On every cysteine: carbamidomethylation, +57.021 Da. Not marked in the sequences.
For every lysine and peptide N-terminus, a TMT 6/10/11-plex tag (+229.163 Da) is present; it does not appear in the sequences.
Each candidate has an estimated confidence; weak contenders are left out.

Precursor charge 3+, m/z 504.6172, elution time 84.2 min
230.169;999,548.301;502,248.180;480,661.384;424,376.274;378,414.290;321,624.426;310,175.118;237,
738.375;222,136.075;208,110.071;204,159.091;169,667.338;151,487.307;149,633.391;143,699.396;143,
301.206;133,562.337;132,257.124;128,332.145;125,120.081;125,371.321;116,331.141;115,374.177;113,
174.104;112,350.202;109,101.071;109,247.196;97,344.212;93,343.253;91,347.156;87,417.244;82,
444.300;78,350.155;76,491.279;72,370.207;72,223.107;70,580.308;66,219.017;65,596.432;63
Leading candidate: NFGLIASYLER - confident, 99%
Modified residues: only the fixed ones; Matched intensity: 45%; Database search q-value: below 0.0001; Protein: Nuclear receptor corepressor 1 (Ncor1, Q60974); Position in protein: 458-468
Fragment ions: 175.118 is y1 | 417.244 is y3 | 580.308 is y4 | 667.338 is y5 | 738.375 is y6 | 344.212 is b1 | 491.279 is b2 | 548.301 is b3 | 661.384 is b4 | 633.391 is a4 | 120.081 is immonium F | 136.075 is immonium Y | 230.169 is whole tag

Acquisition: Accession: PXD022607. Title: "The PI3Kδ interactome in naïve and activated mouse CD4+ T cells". Sample: Mus musculus. Conditions of this sample: material: CD4+ T cell blasts; extract: streptavidin affinity purification; mixed: p110δ-AviTag vs control pull-down, unstimulated vs TCR-stimulated. The peptides come from proteins digested with trypsin. MS/MS on Q Exactive Plus, fragmentation by HCD.